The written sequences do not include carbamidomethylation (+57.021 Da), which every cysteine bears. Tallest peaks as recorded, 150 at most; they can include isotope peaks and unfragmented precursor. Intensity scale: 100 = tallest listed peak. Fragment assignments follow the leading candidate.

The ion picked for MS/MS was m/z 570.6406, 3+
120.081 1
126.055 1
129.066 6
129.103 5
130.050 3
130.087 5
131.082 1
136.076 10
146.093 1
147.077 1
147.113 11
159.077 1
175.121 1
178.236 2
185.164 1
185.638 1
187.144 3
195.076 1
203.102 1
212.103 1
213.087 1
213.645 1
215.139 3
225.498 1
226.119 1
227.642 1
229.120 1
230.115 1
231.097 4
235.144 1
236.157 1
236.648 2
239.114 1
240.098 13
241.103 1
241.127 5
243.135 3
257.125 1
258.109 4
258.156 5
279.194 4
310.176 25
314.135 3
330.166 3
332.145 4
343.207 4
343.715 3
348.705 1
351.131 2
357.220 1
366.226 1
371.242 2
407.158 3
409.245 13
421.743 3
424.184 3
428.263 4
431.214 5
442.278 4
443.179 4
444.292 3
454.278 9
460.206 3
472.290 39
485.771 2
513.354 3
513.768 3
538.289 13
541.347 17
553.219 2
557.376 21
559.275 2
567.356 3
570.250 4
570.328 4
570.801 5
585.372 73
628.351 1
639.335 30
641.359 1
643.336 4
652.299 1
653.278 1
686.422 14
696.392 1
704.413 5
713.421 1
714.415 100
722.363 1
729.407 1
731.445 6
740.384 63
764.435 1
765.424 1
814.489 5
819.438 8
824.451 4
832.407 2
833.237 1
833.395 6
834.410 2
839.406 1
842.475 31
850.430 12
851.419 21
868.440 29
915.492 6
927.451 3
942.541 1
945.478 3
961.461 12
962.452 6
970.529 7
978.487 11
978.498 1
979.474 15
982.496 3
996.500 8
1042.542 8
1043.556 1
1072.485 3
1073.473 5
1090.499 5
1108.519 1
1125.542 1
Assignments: 147.11: y1, 310.18: y2, 409.25: y3, 538.29: y4, 639.34: y5, 740.38: y6, 868.44: y7, 996.50: y8, 1125.54: y9, 258.16: b2, 371.24: b3, 472.29: b4, 236.65: b4++, 585.37: b5, 714.42: b6, 842.48: b7, 421.74: b7++, 970.53: b8, 485.77: b8++, 129.10: y1-H2O, 130.09: y1-NH3, 147.08: y2-NH3++, 850.43: y7-H2O, 851.42: y7-NH3, 978.49: y8-H2O, 979.47: y8-NH3, 1108.52: y9-NH3, 241.13: b2-NH3, 454.28: b4-H2O, 227.64: b4-H2O++, 567.36: b5-H2O, 348.71: b6-H2O++, 444.29: a4, 557.38: a5, 686.42: a6, 942.54: a8, 187.14: int(LT-CO), 203.10: int(TT), 212.10: int(QT-H2O), 213.09: int(TE-H2O), 215.14: int(LT), 229.12: int(EV), 230.12: int(QT), 231.10: int(TE), 240.10: int(EQ-H2O), 243.14: int(LE), 257.13: int(QQ), 258.11: int(EQ), 314.14: int(TTE-H2O), 330.17: int(TEV), 332.15: int(TTE), 431.21: int(TTEV), 460.21: int(QTTE), 136.08: imm Y, 241.10: int(EQ-H2O) 13C
Peptide candidates:
- TRLTLEQQTTEVYK | firm, 99%
Modified residues: none | Calculated mass: 1708.8996 Da | Error: +0.2 ppm | Intensity explained: 76% | Bonds covered: 12 of 13 | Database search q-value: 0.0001 | From protein: Eukaryotic translation initiation factor 5B isoform X1 (LOC113501087, A0A7E5WB13) | Observed mass: 1708.900 Da | Residues whose order the peaks leave open: T1-R2

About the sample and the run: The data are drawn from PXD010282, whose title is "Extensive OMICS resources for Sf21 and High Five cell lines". Organisms in this study: Spodoptera frugiperda and Trichoplusia ni. Sample conditions: strain: High Five; material: cells; extract: tryptic peptides, high pH reversed-phase prefractionated; method: MaxQuant Andromeda peak list, HCD FTMS. enzyme=trypsin. Note that fragments of known charge are reported as if singly charged.